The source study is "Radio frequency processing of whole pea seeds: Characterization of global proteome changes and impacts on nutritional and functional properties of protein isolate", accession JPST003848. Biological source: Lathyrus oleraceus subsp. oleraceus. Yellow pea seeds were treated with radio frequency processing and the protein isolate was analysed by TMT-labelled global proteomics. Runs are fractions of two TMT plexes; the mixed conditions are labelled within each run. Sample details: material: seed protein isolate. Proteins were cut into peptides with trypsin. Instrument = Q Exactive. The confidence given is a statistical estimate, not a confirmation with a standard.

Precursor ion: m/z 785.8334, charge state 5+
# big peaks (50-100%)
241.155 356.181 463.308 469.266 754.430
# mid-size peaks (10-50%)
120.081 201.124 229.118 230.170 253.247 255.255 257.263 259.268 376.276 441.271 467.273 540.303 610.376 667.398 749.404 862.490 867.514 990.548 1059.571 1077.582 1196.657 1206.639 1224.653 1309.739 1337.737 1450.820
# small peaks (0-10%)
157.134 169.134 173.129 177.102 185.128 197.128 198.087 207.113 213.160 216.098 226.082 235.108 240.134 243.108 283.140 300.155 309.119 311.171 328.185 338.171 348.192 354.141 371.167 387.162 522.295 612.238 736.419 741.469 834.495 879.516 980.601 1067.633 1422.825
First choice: (tmt)-DLAIPVNRPGQIQSFLLPGNQNQQSILSGFSK(tmt) [90%]
PTMs: a TMT 6/10/11-plex tag on the N-terminus and a TMT 6/10/11-plex tag on K32 | Formula: C170[13C]8H288N46[15N]2O51 | Calculated mass: 3924.1627 Da | Precursor mass error: -8.2 ppm | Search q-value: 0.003 | Source protein: Cupin type-1 domain-containing protein (KIW84_050649, A0A9D4WKG1) | Specificity: one end was not made by the enzyme | Order not fixed by the main ion series: D1-Q24
Peak annotations: immonium F 120.081, intact tag 230.170, internal-PGQ 283.140, internal-PVN 311.171, internal-SFL 348.192, internal-QNQ 371.167, y1 376.276, y2 463.308, internal-PVNR 467.273, y3 610.376, y4 667.398, y5-H2O 736.419, y5 754.430, y6 867.514, y7 980.601, y8 1067.633